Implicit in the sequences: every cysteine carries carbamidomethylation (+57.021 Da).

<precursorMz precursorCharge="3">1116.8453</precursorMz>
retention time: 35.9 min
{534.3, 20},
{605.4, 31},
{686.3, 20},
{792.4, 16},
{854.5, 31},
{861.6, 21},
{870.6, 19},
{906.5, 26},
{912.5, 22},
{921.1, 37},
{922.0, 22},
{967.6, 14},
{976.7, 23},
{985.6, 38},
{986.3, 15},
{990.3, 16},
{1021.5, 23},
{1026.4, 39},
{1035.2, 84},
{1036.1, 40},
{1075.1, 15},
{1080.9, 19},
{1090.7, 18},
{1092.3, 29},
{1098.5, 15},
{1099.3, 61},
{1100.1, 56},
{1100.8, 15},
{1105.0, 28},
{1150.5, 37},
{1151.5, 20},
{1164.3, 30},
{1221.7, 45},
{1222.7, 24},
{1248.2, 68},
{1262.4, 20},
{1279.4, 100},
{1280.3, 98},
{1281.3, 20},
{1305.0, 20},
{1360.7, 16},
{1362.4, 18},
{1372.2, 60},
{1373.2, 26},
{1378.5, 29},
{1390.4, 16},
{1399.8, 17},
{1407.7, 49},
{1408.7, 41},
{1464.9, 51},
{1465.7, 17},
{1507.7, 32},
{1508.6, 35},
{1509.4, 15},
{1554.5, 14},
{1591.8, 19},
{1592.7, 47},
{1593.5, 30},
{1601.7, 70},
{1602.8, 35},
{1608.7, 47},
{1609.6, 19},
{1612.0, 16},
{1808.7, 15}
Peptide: KLPACGLNPGECELSITEVEEDDWANSWK picked at isotope +1 [good]
Modified residues: only the fixed ones
Chemical formula: C144H219N37O51S2
Cleavages seen: 15 of 28
Protein's organism: Eubacterium limosum
Precursor neutral mass: 3347.514 Da (M+1 peak)
Matched peaks: y4 at 534.3, y5 at 605.4, y7 at 906.5, y8 at 1021.5, y9 at 1150.5, y11 at 1378.5, y12 at 1507.7, y13 at 1608.7, y15 at 1808.7, y17^2 at 1026.4, y22^2 at 1305.0, b8 at 854.5, b16^2 at 870.6, b17^2 at 921.1, b18^2 at 985.6, b19^2 at 1035.2, b20^2 at 1099.3, b21^2 at 1164.3, b22^2 at 1221.7, b24^2 at 1372.2, b25^2 at 1407.7, b26^2 at 1464.9, b27^2 at 1508.6, b18-H2O^2 at 976.7, b20-H2O^2 at 1090.7, y14^2 or b16-H2O^2 at 861.6, b23^2 or y10 at 1279.4, y9 iso1 at 1151.5, y13 iso1 at 1609.6

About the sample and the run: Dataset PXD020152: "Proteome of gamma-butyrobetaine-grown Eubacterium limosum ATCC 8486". The sample was prepared from Eubacterium limosum. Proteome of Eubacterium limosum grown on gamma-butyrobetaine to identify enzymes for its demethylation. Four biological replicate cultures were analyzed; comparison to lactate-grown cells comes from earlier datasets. The sample: strain: ATCC 8486; genome: CP019962.1; material: cells; treatment: gamma-butyrobetaine as growth substrate; dose: 50 mM; medium: defined anaerobic low salt medium. Enzymatic digestion was performed using trypsin. Measurements were performed with Orbitrap Fusion as the instrument. Expect fragment mass errors of up to 0.5 m/z.